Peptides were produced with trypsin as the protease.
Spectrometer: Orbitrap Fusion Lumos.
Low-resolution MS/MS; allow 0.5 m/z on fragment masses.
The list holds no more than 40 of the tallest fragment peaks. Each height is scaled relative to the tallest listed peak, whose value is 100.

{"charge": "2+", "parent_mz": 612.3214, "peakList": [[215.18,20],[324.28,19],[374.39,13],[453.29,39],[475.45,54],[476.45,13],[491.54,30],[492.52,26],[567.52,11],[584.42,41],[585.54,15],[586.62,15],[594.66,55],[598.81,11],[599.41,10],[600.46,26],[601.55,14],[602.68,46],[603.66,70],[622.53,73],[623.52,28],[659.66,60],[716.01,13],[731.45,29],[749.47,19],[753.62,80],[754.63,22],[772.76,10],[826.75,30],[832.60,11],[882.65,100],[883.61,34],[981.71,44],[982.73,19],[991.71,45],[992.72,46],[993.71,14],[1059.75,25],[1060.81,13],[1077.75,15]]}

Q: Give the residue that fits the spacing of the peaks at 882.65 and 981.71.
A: The match is valine (V): gap 99.06, residue mass 99.07.

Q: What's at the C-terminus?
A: It is lysine (K).

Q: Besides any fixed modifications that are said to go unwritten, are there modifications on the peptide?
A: No reportable modification.

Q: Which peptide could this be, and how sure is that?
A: ELVEMFTQVK
Conf.: 99%

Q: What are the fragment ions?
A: 215.18 -> a2, 324.28 -> b3-H2O, 374.39 -> y3, 475.45 -> y4, 476.45 -> y4 isotope, 491.54 -> y8(2+), 584.42 -> b5-H2O, 585.54 -> b5-H2O isotope, 603.66 -> prec-H2O(2+), 622.53 -> y5, 623.52 -> y5 isotope, 731.45 -> b6-H2O, 749.47 -> b6, 753.62 -> y6, 754.63 -> y6 isotope, 832.60 -> b7-H2O, 882.65 -> y7, 883.61 -> y7 isotope, 981.71 -> y8, 982.73 -> y8 isotope, 1059.75 -> b9-H2O, 1060.81 -> b9-H2O isotope, 1077.75 -> b9

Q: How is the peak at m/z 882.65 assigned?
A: That's y7 at m/z 882.65, in other words the last 7 residues (EMFTQVK), charge 1+.

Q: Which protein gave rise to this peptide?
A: Aminotransferase (SELMODRAFT_270846, D8RGS2), residues 101 to 110 (other genes whose proteins hold it: 1).